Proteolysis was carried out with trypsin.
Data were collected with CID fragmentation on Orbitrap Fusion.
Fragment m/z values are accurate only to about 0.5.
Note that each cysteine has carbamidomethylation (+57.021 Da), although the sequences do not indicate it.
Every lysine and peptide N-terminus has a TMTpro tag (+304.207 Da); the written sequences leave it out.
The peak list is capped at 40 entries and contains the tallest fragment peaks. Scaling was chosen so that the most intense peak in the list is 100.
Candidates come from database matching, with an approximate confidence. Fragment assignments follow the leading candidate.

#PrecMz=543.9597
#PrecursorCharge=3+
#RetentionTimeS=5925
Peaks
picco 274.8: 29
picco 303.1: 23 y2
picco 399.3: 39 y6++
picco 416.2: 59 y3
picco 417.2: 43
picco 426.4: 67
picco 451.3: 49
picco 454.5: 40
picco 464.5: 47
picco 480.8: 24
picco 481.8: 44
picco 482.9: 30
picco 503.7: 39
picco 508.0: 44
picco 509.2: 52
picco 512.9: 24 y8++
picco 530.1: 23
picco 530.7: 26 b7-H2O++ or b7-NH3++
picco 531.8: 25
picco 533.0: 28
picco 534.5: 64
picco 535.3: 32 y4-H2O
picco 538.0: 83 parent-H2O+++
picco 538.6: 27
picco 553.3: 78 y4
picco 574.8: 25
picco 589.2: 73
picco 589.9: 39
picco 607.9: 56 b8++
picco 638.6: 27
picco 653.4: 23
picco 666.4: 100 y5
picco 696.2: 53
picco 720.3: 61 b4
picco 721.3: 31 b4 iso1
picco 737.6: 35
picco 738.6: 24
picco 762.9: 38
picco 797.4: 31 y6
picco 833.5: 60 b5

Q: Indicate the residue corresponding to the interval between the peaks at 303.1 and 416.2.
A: Measured gap 113.1 versus residue mass 113.1: a match to leucine or isoleucine (L/I).

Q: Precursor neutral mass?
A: 1628.857 Da, where the mass equals 3 times (m/z − 1.00728).

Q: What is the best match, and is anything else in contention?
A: EDGNLMLHLQR (99%)

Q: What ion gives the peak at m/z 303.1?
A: Ion y2 is the peak at m/z 303.1: the last 2 residues (QR), charge 1+.

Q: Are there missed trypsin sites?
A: The peptide contains none.

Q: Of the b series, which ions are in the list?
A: b4, b5 and b8.

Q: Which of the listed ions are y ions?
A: y2, y3, y4, y5, y6 and y8.